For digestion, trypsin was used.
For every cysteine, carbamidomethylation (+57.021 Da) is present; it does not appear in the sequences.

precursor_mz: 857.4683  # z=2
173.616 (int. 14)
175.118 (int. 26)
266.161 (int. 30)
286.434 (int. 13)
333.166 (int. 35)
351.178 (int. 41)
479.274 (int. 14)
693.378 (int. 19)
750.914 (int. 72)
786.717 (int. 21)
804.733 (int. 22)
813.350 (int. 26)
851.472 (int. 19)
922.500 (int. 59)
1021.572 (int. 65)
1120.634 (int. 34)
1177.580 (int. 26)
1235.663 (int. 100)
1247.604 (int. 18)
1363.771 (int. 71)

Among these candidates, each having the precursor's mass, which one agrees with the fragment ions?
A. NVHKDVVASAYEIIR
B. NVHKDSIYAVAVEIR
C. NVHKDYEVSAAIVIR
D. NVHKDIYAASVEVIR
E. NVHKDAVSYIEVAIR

A.

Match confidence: high, 99%
Fragment annotation: 1235.66 y11, 750.91 y13²⁺, 1363.77 y12, 1021.57 y9, 922.50 y8, 351.18 b3, 333.17 b3-H2O, 1120.63 y10, 266.16 HK internal, 175.12 y1, 693.38 b6, 851.47 y7, 479.27 b4